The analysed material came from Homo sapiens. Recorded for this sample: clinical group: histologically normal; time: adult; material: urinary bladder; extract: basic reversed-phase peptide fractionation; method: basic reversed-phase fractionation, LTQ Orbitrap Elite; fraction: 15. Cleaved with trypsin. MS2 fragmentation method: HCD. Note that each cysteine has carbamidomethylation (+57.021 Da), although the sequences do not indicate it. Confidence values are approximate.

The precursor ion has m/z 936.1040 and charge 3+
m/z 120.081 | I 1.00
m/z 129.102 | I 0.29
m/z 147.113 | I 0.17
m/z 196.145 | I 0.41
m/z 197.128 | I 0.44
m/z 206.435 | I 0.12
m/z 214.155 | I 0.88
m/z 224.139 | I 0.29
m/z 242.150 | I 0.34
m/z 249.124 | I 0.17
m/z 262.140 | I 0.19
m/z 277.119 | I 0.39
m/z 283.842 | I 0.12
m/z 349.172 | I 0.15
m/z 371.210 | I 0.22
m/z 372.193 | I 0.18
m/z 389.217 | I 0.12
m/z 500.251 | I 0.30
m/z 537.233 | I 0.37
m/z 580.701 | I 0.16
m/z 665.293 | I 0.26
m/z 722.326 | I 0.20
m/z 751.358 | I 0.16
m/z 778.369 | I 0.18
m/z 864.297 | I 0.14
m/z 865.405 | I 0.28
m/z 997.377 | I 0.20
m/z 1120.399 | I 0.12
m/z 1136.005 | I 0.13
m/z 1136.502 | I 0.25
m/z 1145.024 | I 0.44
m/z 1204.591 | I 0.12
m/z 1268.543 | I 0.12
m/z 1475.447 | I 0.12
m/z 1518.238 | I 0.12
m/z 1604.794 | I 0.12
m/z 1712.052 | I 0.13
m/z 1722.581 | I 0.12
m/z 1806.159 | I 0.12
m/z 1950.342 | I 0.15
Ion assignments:
- imm(F), 120.081
- y1-H2O+, 129.102
- y1+, 147.113
- a2+, 214.155
- b2-H2O+, 224.139
- b2+, 242.150
- FE-CO internal, 249.124
- y2+, 262.140
- FE internal, 277.119
- y3+, 349.172
- b3-H2O+, 371.210
- b3-NH3+, 372.193
- b3+, 389.217
- b4-H2O+, 500.251
- y5+, 537.233
- y6+, 665.293
- y7+, 778.369
- y8+, 865.405
- y21-H2O++, 1136.005
- y21-NH3++, 1136.502
- y21++, 1145.024
Best match: QIFEPGLGMEHCDTLNVSLQMGSN[+0.9840]K
Estimated confidence: highly likely, 90%
Competing matches: none
Elemental formula: C118H188N32O41S3
Calculated mass: 2805.2772 Da
Explained intensity: 67%
Bond coverage: 10 of 24
From protein: Calponin-1 (CNN1, P51911)
Protein's organism: Homo sapiens